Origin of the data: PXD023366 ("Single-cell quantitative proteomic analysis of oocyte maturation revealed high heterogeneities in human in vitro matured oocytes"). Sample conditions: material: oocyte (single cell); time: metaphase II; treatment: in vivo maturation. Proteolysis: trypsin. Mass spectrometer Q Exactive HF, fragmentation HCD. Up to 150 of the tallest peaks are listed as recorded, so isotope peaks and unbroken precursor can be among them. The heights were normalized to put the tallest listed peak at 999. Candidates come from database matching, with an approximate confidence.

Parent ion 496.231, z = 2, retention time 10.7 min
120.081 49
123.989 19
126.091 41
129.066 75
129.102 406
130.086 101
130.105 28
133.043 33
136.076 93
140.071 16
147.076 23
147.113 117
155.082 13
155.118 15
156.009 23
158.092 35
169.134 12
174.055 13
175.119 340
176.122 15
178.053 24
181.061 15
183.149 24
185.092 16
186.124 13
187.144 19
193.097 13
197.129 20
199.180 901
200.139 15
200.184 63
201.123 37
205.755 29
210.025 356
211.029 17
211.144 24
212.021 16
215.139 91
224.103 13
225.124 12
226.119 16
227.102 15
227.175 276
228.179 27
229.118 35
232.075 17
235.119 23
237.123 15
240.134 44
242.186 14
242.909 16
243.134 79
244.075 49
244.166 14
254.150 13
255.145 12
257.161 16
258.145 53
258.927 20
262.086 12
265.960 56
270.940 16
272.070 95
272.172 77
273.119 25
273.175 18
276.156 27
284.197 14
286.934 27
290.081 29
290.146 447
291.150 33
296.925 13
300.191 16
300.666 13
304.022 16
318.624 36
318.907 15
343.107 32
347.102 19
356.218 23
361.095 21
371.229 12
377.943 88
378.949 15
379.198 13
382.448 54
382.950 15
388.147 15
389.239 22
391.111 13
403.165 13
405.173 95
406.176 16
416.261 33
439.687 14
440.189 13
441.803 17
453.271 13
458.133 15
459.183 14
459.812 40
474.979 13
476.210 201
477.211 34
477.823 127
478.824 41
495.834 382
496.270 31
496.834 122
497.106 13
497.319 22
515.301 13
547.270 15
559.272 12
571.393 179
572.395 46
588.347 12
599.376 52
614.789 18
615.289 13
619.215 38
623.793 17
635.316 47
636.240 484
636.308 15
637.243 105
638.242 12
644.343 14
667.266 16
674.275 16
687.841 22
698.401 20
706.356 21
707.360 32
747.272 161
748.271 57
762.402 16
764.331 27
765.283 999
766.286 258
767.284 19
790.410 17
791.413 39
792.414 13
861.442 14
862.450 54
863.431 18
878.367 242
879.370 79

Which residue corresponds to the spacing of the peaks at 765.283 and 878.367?
The spacing of 113.084 matches leucine or isoleucine (L/I), whose residue mass is 113.084.

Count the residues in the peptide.
8 residues long.

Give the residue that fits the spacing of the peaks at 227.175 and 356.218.
Gap of 129.043 observed, consistent with residue mass 129.043 for glutamate (E).

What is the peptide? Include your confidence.
LLEC(+57.02)ADDR (0.99)

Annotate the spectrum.
y1 = 175.12, y2 = 290.15, y3 = 405.17, y4 = 476.21, y5 = 636.24, y5++ = 318.62, y6 = 765.28, y7 = 878.37, y7++ = 439.69, b2 = 227.18, b3 = 356.22, y1-NH3 = 158.09, y2-NH3 = 273.12, y3-NH3 = 388.15, y4-NH3 = 459.18, y5-NH3 = 619.22, y6-H2O = 747.27, a2 = 199.18, internal-LE-CO = 215.14, internal-LE-H2O = 225.12, internal-C(+57.02)A = 232.08, internal-LE = 243.13, internal-EC(+57.02)-CO = 262.09, internal-EC(+57.02)-H2O = 272.07, internal-EC(+57.02) = 290.08, internal-C(+57.02)AD = 347.10, internal-LEC(+57.02) = 403.17, Imm-C(cam) = 133.04, y1 iso1 = 176.12, a2 iso1 = 200.18, b2 iso1 = 228.18, y2 iso1 = 291.15, y3 iso1 = 406.18, y7++ iso1 = 440.19, y4 iso1 = 477.21, y5 iso1 = 637.24, y5 iso2 = 638.24, y6-H2O iso1 = 748.27, y6 iso1 = 766.29, y6 iso2 = 767.28, y7 iso1 = 879.37

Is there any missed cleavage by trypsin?
Missed cleavages: none.